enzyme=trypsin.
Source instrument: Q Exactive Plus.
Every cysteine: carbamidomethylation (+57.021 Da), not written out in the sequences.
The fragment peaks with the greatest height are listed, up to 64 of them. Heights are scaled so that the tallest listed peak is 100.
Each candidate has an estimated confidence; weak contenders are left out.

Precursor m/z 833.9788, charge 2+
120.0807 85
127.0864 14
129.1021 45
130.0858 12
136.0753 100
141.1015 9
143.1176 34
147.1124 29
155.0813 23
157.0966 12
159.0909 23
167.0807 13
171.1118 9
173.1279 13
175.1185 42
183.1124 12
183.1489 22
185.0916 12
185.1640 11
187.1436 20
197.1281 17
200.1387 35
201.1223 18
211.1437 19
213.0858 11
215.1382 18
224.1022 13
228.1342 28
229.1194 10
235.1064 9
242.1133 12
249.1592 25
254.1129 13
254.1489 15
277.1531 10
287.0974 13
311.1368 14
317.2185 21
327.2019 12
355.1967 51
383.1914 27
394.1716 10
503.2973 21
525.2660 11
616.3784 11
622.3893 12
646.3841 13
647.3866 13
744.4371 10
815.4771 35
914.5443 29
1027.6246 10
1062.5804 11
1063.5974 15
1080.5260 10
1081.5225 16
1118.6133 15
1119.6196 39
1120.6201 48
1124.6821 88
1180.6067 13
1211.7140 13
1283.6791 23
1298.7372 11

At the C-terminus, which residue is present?
Residue: lysine (K).

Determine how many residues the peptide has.
Number of residues: 16.

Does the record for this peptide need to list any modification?
The answer is no.

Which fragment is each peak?
147.1124: y(1) +K; 317.2185: y(3) +GI; 503.2973: y(4) +W; 616.3784: y(5) +L; 744.4371: y(6) +Q; 815.4771: y(7) +A; 914.5443: y(8) +V; 1027.6246: y(9) +I; 1124.6821: y(10) +P; 1211.7140: y(11) +S; 1298.7372: y(12) +S; 215.1382: b(2) +LT; 129.1021: y(1)-18; 130.0858: y(1)-17; 197.1281: b(2)-18; 254.1489: b(3)-18; 525.2660: b(6)-18; 187.1436: a(2); 224.1022: internal GPS-18; 242.1133: internal GPS; 622.3893: internal PIVAQL; 159.0909: immonium W

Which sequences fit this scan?
LTGPSSPIVAQLWGIK (99%)

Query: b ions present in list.
b2.

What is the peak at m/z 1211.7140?
The peak at m/z 1211.7140 is y(11): the last 11 residues (SPIVAQLWGIK), charge 1+.

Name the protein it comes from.
FAD-binding PCMH-type domain-containing protein (PHATR_46664, B5Y3D6), residues 479 to 494.

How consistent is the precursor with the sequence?
Calculated m/z: 833.9800; error: -1.4 ppm.